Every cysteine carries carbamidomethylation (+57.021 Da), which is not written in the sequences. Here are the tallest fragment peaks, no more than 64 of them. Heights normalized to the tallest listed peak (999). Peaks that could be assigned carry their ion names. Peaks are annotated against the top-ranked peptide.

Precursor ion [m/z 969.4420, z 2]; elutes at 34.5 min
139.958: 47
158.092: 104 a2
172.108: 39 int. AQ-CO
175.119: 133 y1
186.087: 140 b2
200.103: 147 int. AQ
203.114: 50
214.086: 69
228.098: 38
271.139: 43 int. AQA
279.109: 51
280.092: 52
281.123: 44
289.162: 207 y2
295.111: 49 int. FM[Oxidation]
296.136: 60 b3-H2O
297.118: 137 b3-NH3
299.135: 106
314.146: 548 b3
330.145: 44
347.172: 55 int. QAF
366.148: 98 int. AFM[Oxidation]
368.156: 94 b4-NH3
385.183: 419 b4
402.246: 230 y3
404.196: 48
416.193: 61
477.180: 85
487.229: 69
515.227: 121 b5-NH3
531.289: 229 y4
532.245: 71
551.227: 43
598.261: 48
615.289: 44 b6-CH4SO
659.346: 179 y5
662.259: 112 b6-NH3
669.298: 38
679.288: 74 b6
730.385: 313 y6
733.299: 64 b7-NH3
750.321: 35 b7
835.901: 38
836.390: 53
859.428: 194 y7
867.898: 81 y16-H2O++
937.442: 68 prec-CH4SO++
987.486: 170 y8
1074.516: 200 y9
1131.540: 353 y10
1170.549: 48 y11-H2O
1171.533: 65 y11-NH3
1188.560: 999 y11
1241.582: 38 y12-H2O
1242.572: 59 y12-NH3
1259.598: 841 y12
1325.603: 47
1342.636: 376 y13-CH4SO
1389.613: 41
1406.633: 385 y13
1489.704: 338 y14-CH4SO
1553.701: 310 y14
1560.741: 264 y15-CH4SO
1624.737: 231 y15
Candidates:
- NAQAFM[Oxidation]AGGSQEAQELNR 99%
PTMs: oxidation on M6 | Calculated mass: 1936.8697 Da | Mass error: -0.2 ppm | Bonds covered: 16 of 17 | Measured neutral mass: 1936.869 Da

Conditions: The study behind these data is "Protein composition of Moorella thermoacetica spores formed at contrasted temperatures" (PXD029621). Organism: Moorella thermoacetica ATCC 39073. Sample details: strain: ATCC 39073; material: spores; treatment: sporulation at 55 °C; medium: meat liver agar; extract: total spore protein extract. Proteins were digested with trypsin. MS/MS on Exactive Plus, fragmentation by HCD.